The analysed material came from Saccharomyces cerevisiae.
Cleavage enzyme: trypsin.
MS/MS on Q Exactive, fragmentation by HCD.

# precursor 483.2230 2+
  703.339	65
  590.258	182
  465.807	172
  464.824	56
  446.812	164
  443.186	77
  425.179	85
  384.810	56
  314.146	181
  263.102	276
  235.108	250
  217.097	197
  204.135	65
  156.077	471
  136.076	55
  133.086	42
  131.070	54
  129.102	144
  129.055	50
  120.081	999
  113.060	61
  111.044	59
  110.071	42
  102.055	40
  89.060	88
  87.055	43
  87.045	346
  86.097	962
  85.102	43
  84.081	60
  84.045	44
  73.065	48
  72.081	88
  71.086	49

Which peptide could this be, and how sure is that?
FDLFEGTH
Certainty: 99%
Not ruled out: none

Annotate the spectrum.
120.081 → immonium F
86.097 → immonium L/I
156.077 → y1
263.102 → b2
235.108 → a2
590.258 → y5
314.146 → y3
425.179 → y4-H2O
443.186 → y4
703.339 → y6
84.045 → immonium E-H2O
110.071 → immonium H
102.055 → immonium E

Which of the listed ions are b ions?
b2.